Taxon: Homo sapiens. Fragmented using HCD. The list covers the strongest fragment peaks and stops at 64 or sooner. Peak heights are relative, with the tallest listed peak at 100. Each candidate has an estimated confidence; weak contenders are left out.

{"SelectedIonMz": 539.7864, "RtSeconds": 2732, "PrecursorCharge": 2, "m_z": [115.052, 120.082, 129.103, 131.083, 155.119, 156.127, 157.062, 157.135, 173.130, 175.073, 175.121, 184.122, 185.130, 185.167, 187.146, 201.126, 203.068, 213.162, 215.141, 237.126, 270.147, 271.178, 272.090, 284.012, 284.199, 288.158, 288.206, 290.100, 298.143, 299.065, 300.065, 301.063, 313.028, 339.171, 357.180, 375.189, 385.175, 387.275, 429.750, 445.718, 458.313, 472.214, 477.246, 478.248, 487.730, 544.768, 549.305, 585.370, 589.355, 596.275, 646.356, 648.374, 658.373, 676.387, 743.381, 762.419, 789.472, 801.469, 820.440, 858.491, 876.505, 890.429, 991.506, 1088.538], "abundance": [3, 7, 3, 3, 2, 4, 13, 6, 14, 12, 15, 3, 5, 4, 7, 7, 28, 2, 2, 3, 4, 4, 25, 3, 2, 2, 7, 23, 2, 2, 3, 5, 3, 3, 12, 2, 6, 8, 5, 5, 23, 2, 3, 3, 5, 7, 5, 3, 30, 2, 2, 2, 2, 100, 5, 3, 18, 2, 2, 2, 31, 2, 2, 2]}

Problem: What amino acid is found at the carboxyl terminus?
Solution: Arginine (R).

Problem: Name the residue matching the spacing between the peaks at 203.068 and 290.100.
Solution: Subtraction gives 87.032, which matches the residue mass of serine (S) (87.032).

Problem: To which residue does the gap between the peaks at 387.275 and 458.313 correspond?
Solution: The two peaks differ by 71.038; this matches alanine (A), residue mass 71.037.

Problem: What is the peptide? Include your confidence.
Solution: SDSLSMAVLR (very high)

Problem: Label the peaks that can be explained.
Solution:
  175.121 y1
  288.206 y2
  387.275 y3
  458.313 y4
  589.355 y5
  676.387 y6
  789.472 y7
  876.505 y8
  203.068 b2
  290.100 b3
  271.178 y2-NH3
  658.373 y6-H2O
  858.491 y8-H2O
  429.750 y8-H2O(2+)
  272.090 b3-H2O
  385.175 b4-H2O
  175.073 a2
  173.130 int(SL-CO)
  185.167 int(VL-CO)
  201.126 int(SL)
  213.162 int(VL)
  270.147 int(SLS-H2O)
  284.199 int(AVL)
  288.158 int(SLS)

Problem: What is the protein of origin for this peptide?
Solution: Serine protease HTRA4 (HTRA4, P83105), residues 452 to 461.